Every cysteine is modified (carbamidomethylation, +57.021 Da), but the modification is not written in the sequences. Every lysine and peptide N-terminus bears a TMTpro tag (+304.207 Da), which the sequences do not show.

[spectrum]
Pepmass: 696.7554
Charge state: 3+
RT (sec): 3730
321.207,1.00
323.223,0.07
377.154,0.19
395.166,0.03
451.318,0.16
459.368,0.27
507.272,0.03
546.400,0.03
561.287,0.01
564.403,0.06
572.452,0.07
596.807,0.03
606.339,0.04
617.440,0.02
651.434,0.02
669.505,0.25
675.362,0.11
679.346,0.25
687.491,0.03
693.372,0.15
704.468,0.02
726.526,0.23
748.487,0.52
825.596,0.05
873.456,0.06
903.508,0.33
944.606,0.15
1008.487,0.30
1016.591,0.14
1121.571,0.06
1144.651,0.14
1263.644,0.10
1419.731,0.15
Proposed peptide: SDVSPIIQPVPSIK
Confidence: 0.99
Elemental formula: C83[13C]14H164N18[15N]4O27
Explained intensity: 37%
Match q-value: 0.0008
Neutral mass: 2087.244 Da
Order not shown by the fragments: S1-D2, P5-I6, P9-V10
Fragment matches:
- y1, 451.318
- b2, 507.272
- y2, 564.403
- b3, 606.339
- y3, 651.434
- b4-H2O, 675.362
- b4, 693.372
- y4, 748.487
- b6, 903.508
- y6, 944.606
- b7, 1016.591
- b8, 1144.651

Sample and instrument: Sample organism: Homo sapiens. Conditions of this sample: run type: fraction series; extract: whole proteome (no phospho-enrichment); tmt channels: vehicle (DMSO) or ALK inhibitor (AL1), monoculture or coculture with fibroblasts, 4 replicates each; fraction: 18. Digestion: trypsin. Acquired on Q Exactive.